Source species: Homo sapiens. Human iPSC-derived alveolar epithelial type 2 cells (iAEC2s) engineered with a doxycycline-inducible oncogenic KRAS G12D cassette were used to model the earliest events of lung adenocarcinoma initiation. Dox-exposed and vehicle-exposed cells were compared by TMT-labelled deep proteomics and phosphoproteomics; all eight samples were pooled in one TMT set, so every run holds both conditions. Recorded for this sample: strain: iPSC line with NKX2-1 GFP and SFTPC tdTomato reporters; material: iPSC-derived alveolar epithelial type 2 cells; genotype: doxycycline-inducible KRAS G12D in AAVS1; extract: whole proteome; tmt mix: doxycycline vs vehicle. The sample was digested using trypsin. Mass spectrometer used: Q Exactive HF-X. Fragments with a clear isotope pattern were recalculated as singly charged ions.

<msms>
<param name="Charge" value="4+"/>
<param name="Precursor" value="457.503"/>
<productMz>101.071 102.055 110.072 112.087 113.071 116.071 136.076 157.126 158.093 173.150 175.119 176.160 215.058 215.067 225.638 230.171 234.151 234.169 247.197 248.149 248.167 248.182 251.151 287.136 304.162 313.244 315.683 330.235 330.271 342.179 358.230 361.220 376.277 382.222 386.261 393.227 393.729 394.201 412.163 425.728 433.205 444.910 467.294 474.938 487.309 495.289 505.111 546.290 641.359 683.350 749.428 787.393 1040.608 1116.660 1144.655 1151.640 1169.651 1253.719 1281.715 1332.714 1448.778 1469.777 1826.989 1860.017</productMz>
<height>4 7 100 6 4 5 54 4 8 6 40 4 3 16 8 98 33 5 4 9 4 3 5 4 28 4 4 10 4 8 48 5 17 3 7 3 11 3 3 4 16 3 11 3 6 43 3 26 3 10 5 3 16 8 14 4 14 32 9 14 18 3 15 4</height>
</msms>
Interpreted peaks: 110.07: immonium H, 230.17: whole tag, 136.08: immonium Y, 358.23: b1, 495.29: b2, 175.12: y1, 1253.72: a6, 304.16: y2, 546.29: y4, 433.21: y3, 1040.61: y6, 1826.99: p, 1332.71: y8, 1144.66: b5, 1169.65: y7, 467.29: a2, 330.24: a1, 683.35: y5, 1281.72: b6, 248.15: b2^2+, 158.09: y1-NH3, 342.18: y5^2+, 1116.66: a5, 102.06: immonium E, 487.31: int. EK[TMT6plex], 112.09: immonium R-NH3, 251.15: int. HL, 1151.64: y7-H2O, 101.07: immonium Q, 287.14: y2-NH3, 444.91: y8^3+, 1469.78: y9, 382.22: b5^3+, 787.39: b4, 641.36: b6^2+, 394.20: b4^2+
Proposed sequence: [TMT6plex]-QHYEK[TMT6plex]HLEER, probability 0.99
Elemental formula: C75[13C]8H129N21[15N]2O23
Explained intensity: 78%
Bond coverage: 9 of 9
Protein match: Ensconsin (MAP7, Q14244)
Residues: 97-106
Organism: Homo sapiens
Neutral mass: 1825.983 Da
Order not shown by the fragments: none